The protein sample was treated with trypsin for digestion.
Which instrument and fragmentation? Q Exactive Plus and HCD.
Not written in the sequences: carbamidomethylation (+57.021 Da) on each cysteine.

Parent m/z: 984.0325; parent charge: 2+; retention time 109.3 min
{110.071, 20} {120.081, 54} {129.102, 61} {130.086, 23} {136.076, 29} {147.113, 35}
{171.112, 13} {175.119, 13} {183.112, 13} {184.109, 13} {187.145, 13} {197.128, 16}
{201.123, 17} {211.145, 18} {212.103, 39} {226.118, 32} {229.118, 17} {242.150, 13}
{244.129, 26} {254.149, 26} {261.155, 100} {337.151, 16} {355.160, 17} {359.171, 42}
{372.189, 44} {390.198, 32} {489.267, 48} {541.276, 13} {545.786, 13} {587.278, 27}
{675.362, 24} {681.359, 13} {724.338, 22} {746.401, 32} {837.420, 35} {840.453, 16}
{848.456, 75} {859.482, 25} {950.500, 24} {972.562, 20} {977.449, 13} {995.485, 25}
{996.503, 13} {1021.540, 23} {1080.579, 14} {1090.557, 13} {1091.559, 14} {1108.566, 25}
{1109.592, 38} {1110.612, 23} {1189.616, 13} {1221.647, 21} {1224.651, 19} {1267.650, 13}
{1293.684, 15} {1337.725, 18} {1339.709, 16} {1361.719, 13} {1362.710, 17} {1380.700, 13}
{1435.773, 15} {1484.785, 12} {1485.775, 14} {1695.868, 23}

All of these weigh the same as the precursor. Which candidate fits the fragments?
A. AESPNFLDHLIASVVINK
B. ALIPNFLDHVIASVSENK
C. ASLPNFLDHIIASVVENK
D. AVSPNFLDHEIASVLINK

ASLPNFLDHIIASVVENK, labeled C.

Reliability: 0.99
Labelled peaks: 147.11 y_1+ +K, 261.16 y_2+ +N, 390.20 y_3+ +E, 489.27 y_4+ +V, 675.36 y_6+ +SV, 746.40 y_7+ +A, 859.48 y_8+ +I, 972.56 y_9+ +I, 1224.65 y_11+ +DH, 1337.73 y_12+ +L, 1484.79 y_13+ +F, 1695.87 y_15+ +PN, 848.46 y_15++, 995.49 b_9+, 1108.57 b_10+ +I, 1221.65 b_11+ +I, 129.10 y_1-H2O+, 130.09 y_1-NH3+, 244.13 y_2-NH3+, 372.19 y_3-H2O+, 254.15 b_3-H2O+, 1090.56 b_10-H2O+, 1091.56 b_10-NH3+, 545.79 b_10-H2O++, 1361.72 b_13-H2O+, 1362.71 b_13-NH3+, 681.36 b_13-H2O++, 1080.58 a_10+, 183.11 int(SL-H2O), 184.11 int(PN-CO), 201.12 int(SL), 211.15 int(LP), 212.10 int(PN), 229.12 int(LD), 359.17 int(PNF), 587.28 int(PNFLD), 724.34 int(PNFLDH), 110.07 immonium H, 120.08 immonium F